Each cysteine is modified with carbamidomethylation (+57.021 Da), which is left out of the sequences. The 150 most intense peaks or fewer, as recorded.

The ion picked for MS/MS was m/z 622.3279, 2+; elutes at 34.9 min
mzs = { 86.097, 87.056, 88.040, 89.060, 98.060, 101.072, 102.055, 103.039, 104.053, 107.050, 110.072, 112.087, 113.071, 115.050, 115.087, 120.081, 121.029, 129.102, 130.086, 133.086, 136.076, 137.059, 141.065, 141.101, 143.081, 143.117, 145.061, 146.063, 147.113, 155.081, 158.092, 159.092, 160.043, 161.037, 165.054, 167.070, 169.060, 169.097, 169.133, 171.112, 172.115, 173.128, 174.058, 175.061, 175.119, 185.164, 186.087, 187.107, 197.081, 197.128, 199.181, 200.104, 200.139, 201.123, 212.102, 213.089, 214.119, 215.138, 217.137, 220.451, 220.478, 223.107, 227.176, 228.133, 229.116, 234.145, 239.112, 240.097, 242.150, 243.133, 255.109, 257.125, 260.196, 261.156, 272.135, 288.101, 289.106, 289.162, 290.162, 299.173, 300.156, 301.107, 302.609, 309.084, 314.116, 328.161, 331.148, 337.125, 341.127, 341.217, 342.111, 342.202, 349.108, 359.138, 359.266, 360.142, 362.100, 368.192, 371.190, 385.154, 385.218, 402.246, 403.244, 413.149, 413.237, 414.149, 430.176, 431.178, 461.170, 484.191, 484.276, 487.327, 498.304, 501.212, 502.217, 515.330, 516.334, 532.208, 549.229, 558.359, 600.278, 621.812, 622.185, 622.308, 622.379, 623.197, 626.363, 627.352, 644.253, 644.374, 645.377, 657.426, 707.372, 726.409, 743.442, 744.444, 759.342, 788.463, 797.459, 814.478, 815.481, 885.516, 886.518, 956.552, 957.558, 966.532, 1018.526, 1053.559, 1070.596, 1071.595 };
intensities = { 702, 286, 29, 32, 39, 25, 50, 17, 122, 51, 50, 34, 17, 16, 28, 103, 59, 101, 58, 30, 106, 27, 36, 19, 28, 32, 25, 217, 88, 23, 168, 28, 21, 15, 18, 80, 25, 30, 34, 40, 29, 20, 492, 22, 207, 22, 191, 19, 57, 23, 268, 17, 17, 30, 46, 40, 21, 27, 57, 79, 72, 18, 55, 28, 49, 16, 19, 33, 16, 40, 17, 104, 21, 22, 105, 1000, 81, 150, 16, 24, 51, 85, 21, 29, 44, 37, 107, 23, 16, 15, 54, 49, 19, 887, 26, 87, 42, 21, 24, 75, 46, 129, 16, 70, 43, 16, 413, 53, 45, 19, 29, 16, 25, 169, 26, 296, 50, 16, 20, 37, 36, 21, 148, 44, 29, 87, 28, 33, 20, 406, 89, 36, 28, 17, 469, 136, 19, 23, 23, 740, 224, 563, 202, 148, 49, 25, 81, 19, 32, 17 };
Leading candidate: (ac)-MNAAAVELINR, 0.99
Modifications: acetylation on the N-terminus; Formula: C52H90N16O17S; Theoretical neutral mass: 1242.6391 Da; Share of listed intensity explained: 77%; Bonds covered: 10 of 10; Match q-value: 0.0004; Order not fixed by the main ion series: none
Peaks accounted for: 86.097 = immonium L/I; 87.056 = immonium N; 102.055 = immonium E; 104.053 = immonium M; 112.087 = immonium R-NH3; 115.087 = int(AA-CO); 143.081 = int(AA); 143.117 = int(AV-CO); 146.063 = a1; 158.092 = y1-NH3; 171.112 = int(AV); 174.058 = b1; 175.061 = b1 isotope; 175.119 = y1; 186.087 = int(NA); 199.181 = int(LI-CO); 200.139 = int(IN-CO); 201.123 = int(VE-CO); 214.119 = int(AAA); 215.138 = int(EL-CO); 227.176 = int(LI); 228.133 = int(IN); 229.116 = int(VE); 242.150 = int(AAV); 243.133 = int(EL); 257.125 = int(NAA); 272.135 = y2-NH3; 288.101 = b2; 289.106 = b2 isotope; 289.162 = y2; 290.162 = y2 isotope; 300.156 = int(AVE); 328.161 = int(NAAA); 341.127 = b3-H2O; 341.217 = int(LIN); 342.111 = b3-NH3; 342.202 = int(VEL); 359.138 = b3; 360.142 = b3 isotope; 371.190 = int(AAVE); 385.218 = y3-NH3; 402.246 = y3; 413.149 = b4-NH3; 413.237 = int(AVEL); 414.149 = b4-NH3 isotope; 430.176 = b4; 431.178 = b4 isotope; 484.191 = b5-NH3; 498.304 = y4-NH3; 501.212 = b5; 502.217 = b5 isotope; 515.330 = y4; 516.334 = y4 isotope; 600.278 = b6; 626.363 = y5-H2O; 627.352 = y5-NH3; 644.374 = y5; 645.377 = y5 isotope; 726.409 = y6-NH3; 743.442 = y6; 744.444 = y6 isotope; 797.459 = y7-NH3; 814.478 = y7; 815.481 = y7 isotope; 885.516 = y8; 886.518 = y8 isotope; 956.552 = y9; 957.558 = y9 isotope; 1070.596 = y10; 1071.595 = y10 isotope

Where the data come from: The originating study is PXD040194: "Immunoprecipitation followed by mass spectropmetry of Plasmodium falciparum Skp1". The sample comes from Plasmodium falciparum 3D7. Saponin-isolated asexual parasites lysed in NP-40 buffer; GFP-Trap immunoprecipitation; SDS elution, short-stacked SDS-PAGE band, in-gel trypsin digestion; LC-MS/MS on Q Exactive HF with HCD fragmentation; Proteome Discoverer/Sequest HT results. Peptides were generated by digestion with trypsin. The measurements used Q Exactive HF as the mass spectrometer and HCD for fragmentation.